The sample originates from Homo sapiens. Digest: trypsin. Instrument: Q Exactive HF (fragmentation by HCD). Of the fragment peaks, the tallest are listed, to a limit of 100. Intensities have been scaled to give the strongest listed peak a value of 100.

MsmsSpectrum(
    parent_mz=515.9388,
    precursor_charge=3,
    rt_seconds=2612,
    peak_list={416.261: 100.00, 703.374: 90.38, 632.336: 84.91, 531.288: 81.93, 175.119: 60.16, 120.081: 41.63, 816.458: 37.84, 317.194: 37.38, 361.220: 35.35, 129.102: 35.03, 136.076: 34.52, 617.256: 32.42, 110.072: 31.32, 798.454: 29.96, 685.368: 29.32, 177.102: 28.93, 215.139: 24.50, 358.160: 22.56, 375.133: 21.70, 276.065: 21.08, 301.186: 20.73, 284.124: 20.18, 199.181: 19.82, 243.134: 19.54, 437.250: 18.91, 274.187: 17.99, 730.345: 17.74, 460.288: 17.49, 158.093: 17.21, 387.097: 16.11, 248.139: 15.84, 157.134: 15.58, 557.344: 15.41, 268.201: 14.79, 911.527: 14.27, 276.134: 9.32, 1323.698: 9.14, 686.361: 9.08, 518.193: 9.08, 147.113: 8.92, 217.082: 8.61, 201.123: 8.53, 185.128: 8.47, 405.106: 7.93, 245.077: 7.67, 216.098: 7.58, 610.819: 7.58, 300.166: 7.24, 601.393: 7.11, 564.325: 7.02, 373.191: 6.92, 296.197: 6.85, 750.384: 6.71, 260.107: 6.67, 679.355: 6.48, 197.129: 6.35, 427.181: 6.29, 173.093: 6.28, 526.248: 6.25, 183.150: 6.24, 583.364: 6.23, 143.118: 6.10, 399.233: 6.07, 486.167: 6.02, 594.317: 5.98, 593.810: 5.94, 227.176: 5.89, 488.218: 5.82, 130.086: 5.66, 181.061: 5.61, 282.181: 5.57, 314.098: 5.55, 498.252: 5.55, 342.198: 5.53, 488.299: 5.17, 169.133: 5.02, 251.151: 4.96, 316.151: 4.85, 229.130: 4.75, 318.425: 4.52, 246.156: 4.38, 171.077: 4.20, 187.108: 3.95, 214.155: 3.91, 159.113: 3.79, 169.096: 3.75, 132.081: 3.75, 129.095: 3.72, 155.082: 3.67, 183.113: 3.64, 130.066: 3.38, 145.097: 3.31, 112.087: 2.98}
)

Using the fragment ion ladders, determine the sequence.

Precursor: m/z 515.9388; charge: 3+; neutral mass: 1544.795 Da.

The y series goes from the C-terminus, and its starting value is water plus a proton (19.018):
y1 175.119: +156.101 = R
y2 246.156: +71.037 = A
y3 317.194: +71.038 = A
y4 416.261: +99.067 = V
y5 531.288: +115.027 = D
y6 632.336: +101.048 = T
y7 703.374: +71.038 = A
y8 816.458: +113.084 = L/I
From the last y ion to the whole peptide (MH+): 729.34 = a gap that this step does not resolve

The b series goes from the N-terminus, and its starting value is a proton (1.007):
b2 243.134: +242.127 = possibly E + L/I, or K + N
b3 358.160: +115.026 = D
b4 518.193: +160.033 = C(+57.02)
b5 617.256: +99.063 = V
b6 730.345: +113.089 = L/I

So far the sequence reads [gap 242.127]DC[Carbamidomethyl]VLLATDVAAR, with masses in place of the unread parts. Leu and Ile weigh the same, so both are written L.

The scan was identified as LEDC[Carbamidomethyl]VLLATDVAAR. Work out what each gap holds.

- LE: calculated 242.127, observed 242.127
Whole peptide: calculated 1544.787 Da, measured 1544.795.

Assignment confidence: very strong, 99%
Peaks accounted for: y1 +R at 175.119, y2 +A at 246.156, y3 +A at 317.194, y4 +V at 416.261, y5 +D at 531.288, y6 +T at 632.336, y7 +A at 703.374, y8 +L at 816.458, b2 +LE at 243.134, b3 +D at 358.160, b4 +C[Carbamidomethyl] at 518.193, b5 +V at 617.256, b6 +L at 730.345, y1-NH3 at 158.093, y2-NH3 at 229.130, y3-NH3 at 300.166, y4-NH3 at 399.233, y7-H2O at 685.368, y8-H2O at 798.454, y9-H2O at 911.527, a2 at 215.139, AT-CO internal at 145.097, AT-H2O internal at 155.082, LA-CO internal at 157.134, AT internal at 173.093, LA internal at 185.128, LL-CO internal at 199.181, TD internal at 217.082, LL internal at 227.176, ED internal at 245.077, C[Carbamidomethyl]V internal at 260.107, DC[Carbamidomethyl] internal at 276.065, TDV internal at 316.151, C[Carbamidomethyl]VL internal at 373.191, DC[Carbamidomethyl]V internal at 375.133, EDC[Carbamidomethyl]-H2O internal at 387.097, EDC[Carbamidomethyl] internal at 405.106, DC[Carbamidomethyl]VL internal at 488.218, imm. R-NH3 at 112.087